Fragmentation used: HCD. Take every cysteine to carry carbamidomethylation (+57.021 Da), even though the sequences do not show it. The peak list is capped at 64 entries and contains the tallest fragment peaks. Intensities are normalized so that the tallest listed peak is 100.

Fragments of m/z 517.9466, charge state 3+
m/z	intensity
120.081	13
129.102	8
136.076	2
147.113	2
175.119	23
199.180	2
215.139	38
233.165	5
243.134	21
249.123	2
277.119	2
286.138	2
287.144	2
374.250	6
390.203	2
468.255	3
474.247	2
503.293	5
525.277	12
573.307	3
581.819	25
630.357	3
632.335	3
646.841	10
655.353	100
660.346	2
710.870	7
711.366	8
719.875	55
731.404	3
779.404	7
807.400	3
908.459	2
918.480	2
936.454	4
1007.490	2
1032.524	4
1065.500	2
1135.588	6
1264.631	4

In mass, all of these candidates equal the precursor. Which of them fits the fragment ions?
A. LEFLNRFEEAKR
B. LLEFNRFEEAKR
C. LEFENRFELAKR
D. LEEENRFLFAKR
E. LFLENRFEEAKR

A, namely LEFLNRFEEAKR. b and y ion matches: 11 for A, 9 for B, 9 for C, 5 for D and 9 for E.

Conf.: near certain
Assignments: 655.353 [y10++]; 719.875 [y11++]; 215.139 [a2]; 581.819 [y9++]; 175.119 [y1]; 243.134 [b2]; 120.081 [Imm-F]; 525.277 [b8++]; 646.841 [y10-NH3++]; 711.366 [y11-NH3++]; 710.870 [y11-H2O++]; 779.404 [y6]; 374.250 [y3]; 468.255 [y7++]; 632.335 [y5]; 573.307 [y9-NH3++]; 249.123 [EF-CO internal]; 277.119 [EF internal]; 390.203 [b3]; 918.480 [y7-NH3]